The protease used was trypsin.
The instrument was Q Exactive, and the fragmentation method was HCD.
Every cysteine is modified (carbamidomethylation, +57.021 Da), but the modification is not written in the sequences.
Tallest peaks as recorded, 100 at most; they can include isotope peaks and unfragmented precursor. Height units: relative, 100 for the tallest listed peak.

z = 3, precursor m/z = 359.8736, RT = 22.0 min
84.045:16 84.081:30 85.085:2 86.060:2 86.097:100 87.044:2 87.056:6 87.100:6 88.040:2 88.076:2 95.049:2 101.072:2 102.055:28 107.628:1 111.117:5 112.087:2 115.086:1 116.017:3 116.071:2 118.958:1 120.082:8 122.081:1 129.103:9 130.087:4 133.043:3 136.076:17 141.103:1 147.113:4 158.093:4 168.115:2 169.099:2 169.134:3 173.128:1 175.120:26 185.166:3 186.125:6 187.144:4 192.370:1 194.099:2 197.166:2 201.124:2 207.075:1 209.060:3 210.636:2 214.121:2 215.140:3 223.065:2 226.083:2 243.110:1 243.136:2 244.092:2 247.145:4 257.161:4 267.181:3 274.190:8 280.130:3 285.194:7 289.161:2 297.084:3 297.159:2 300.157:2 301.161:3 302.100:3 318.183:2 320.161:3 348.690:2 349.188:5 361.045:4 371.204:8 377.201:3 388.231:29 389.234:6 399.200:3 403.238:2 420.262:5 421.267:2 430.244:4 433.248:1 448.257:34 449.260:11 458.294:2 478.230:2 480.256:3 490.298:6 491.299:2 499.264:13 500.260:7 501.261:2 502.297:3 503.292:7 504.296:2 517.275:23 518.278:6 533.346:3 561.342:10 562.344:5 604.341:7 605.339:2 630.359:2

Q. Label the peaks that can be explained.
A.
* 175.120 = y1
* 274.190 = y2
* 388.231 = y3
* 517.275 = y4
* 630.359 = y5
* 186.125 = b2
* 285.194 = b3
* 448.257 = b4
* 561.342 = b5
* 158.093 = y1-NH3
* 257.161 = y2-NH3
* 371.204 = y3-NH3
* 499.264 = y4-H2O
* 168.115 = b2-H2O
* 169.099 = b2-NH3
* 267.181 = b3-H2O
* 430.244 = b4-H2O
* 420.262 = a4
* 533.346 = a5
* 214.121 = int NV
* 215.140 = int LE-CO
* 226.083 = int EN-H2O
* 243.136 = int LE
* 244.092 = int EN
* 320.161 = int GVY
* 433.248 = int GVYL
* 84.045 = immonium E-H2O
* 84.081 = immonium K-NH3
* 86.097 = immonium L/I
* 87.056 = immonium N
* 102.055 = immonium E
* 112.087 = immonium R-NH3
* 136.076 = immonium Y
* 85.085 = immonium K-NH3 M+1
* 87.100 = immonium L/I M+1
* 389.234 = y3 M+1
* 421.267 = a4 M+1
* 449.260 = b4 M+1
* 518.278 = y4 M+1
* 562.344 = b5 M+1

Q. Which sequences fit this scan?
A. KGVYLENVR
Reliability: 99%
Next best: -

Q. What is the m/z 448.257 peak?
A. m/z 448.257 is identified as b4, representing the first 4 residues (KGVY), charge 1+.

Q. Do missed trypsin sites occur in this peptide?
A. Yes, 1: after K1.